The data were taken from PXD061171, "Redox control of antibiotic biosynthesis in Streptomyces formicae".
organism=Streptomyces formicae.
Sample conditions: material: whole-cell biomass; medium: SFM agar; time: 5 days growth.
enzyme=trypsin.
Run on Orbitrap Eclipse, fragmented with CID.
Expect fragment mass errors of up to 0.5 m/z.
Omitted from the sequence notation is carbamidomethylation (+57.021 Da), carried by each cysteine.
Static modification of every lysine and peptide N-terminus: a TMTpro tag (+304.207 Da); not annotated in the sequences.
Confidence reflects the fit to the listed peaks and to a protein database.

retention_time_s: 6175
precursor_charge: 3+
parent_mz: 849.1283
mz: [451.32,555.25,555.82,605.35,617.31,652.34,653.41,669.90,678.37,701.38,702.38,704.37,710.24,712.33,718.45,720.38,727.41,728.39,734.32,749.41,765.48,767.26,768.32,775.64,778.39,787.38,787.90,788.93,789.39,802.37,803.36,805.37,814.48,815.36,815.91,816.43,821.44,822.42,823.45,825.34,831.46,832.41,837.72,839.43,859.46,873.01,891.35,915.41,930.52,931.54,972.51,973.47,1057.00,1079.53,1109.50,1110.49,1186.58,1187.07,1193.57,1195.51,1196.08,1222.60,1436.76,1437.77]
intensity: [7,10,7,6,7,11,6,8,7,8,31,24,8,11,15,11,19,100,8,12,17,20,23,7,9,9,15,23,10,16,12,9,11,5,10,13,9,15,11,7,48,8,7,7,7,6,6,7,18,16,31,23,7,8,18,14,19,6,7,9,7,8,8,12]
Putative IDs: {"EAFIGPLGSFLHGIGQVEVDR": "99%"}
PTMs: only the fixed ones
Formula: C110[13C]7H182N28[15N]2O33
Calculated mass: 2544.3661 Da
Precursor error: -1.2 ppm
Share of listed intensity explained: 43%
Bond coverage: 12 of 20
Protein: 1-acyl-sn-glycerol-3-phosphate acyltransferase (KY5_1656c, A0A291Q5F7)
Taxon: Streptomyces formicae
Residues whose order the peaks leave open: A2-F3, P6-F10, G15-Q16, V17-E18, V19-D20
Matched peaks:
y5+	617.31
y7+	802.37
y8+	915.41
y9+	972.51
y10+	1109.50
y10++	555.25
y11+	1222.60
y20++	1057.00
b3+	652.34
b4+	765.48
b5+	822.42
b11+	1436.76
b12++	787.90
b13++	816.43
b18++	1079.53
b20++	1186.58
y6-H2O+	727.41
b12-H2O++	778.39
y13++ or y6-NH3+	728.39
y9+ isotope	973.47
y10+ isotope	1110.49